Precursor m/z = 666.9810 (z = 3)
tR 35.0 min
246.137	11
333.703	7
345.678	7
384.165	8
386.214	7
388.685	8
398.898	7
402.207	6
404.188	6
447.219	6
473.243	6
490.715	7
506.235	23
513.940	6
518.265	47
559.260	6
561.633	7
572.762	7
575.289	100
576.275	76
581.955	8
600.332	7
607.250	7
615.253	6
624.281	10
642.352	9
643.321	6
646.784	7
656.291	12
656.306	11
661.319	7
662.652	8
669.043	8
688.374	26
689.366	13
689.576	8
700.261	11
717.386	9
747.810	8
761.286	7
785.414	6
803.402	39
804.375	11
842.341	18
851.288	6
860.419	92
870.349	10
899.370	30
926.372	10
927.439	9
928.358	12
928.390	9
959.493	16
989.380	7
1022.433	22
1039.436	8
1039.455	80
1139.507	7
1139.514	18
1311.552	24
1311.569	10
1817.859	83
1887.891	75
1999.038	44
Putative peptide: MDGN[Deamidated]HSGGLGLVGDIGGTNAR
Probability: 0.75
Precursor neutral mass: 1997.921 Da
Matched peaks: y5+ (518.265) | y6+ (575.289) | y7+ (688.374) | y8+ (803.402) | y8++ (402.207) | y9+ (860.419) | y10+ (959.493) | b9+ (870.349) | b12+ (1139.514) | b14+ (1311.569) | b14++ (656.291) | b11-H2O+ (1022.433)

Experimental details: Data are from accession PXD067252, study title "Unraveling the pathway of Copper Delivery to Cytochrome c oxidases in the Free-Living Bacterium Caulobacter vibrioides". Source species: Caulobacter vibrioides NA1000. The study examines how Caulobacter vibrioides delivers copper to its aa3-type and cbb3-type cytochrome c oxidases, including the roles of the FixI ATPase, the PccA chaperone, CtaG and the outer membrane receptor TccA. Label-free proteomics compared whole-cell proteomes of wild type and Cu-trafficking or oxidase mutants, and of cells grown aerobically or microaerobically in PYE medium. Conditions of this sample: strain: NA1000; material: whole cells. The proteins had been digested by trypsin. MS/MS acquired on timsTOF Pro.